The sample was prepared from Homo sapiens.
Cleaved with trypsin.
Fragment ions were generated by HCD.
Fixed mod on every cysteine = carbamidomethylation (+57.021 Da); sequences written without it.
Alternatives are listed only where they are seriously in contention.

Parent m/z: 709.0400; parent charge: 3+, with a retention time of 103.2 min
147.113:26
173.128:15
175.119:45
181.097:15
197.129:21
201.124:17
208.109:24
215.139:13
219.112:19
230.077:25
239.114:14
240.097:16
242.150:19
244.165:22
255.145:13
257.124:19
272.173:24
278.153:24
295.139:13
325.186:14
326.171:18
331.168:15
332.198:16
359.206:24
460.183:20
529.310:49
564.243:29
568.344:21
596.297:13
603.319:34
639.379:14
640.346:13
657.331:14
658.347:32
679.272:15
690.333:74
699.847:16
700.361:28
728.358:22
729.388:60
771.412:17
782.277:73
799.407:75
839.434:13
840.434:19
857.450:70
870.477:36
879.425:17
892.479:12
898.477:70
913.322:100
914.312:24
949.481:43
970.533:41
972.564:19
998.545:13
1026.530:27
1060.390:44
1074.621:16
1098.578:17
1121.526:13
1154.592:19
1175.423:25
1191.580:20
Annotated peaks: 175.119 y1; 242.150 internal-AAV; 255.145 y2-NH3; 257.124 internal-GQA; 272.173 y2; 359.206 y3; 529.310 y5; 640.346 y6-H2O; 657.331 b6; 658.347 y6; 729.388 y7; 771.412 a8; 799.407 b8; 839.434 y8-H2O; 840.434 y8-H2O 13C; 857.450 y8; 870.477 a9; 898.477 b9; 970.533 y9; 998.545 a10; 1026.530 b10; 1154.592 b11
Call: DVTRGQAAVQQLQAEGLSPR picked at isotope +1
Posterior probability: 85%
Could also be: DVTRGQAAVQQ(+0.98)LQAEGLSPR [5%]
Mods: none
Calculated mass: 2123.1083 Da
Bonds covered: 12 of 19
Protein match: Carbonyl reductase [NADPH] 1 (CBR1, P16152)
Position in protein: 39-58
Protein's organism: Homo sapiens
Stretches of unproven order: D1-Q6, G16-L17